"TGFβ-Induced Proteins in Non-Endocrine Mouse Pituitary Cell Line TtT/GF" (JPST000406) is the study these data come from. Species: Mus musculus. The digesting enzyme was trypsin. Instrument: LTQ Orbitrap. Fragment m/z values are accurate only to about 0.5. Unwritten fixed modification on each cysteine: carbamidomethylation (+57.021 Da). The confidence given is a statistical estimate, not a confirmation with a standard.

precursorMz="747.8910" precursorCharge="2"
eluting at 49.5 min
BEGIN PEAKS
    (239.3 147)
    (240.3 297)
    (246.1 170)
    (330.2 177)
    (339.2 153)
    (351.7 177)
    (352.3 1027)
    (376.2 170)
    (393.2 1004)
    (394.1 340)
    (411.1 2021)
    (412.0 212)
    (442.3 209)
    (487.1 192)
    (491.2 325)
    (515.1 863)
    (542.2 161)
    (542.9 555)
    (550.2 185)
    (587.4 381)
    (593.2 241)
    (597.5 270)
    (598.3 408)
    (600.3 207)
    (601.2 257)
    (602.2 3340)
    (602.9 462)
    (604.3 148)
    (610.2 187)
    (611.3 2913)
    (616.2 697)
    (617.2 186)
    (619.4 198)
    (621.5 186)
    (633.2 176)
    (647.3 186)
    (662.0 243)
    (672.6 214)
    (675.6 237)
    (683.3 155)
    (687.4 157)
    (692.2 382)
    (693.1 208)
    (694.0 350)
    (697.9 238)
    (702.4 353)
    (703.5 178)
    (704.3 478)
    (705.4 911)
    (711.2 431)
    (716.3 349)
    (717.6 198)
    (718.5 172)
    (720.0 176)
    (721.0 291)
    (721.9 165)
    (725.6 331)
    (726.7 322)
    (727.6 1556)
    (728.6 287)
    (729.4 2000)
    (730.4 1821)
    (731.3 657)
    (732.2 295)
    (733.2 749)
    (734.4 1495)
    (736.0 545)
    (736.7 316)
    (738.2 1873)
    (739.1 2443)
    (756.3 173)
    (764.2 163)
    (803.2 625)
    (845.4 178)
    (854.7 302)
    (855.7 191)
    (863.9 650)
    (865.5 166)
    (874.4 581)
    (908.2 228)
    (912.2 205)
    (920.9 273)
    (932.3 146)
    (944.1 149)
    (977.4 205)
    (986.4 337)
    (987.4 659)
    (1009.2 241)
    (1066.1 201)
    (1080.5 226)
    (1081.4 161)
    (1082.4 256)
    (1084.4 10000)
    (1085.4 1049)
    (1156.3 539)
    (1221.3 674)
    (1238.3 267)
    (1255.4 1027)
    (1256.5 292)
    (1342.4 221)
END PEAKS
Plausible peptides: {"CLHPLASETFVSK[+6.0201]": "99%"}
Chemical formula: C60[13C]6H105N17O20S | Theoretical neutral mass: 1493.7644 Da | Matched intensity: 44% | Backbone bonds with an ion: 11 of 12 | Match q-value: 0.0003 | Residues the ladder does not order: C1-L2
Matched peaks:
y6+: 716.3
y7+: 803.2
y8+: 874.4
y9+: 987.4
y10+: 1084.4
y11++: 611.3
b3+: 411.1
b6+: 692.2
b8+: 908.2
b9+: 1009.2
b10+: 1156.3
b11+: 1255.4
b12+: 1342.4
y11-H2O++: 602.2
a5+: 593.2
y7-H2O++ or b3-H2O+: 393.2
b3+ isotope: 412.0
b6+ isotope: 693.1
y10+ isotope: 1085.4
b11+ isotope: 1256.5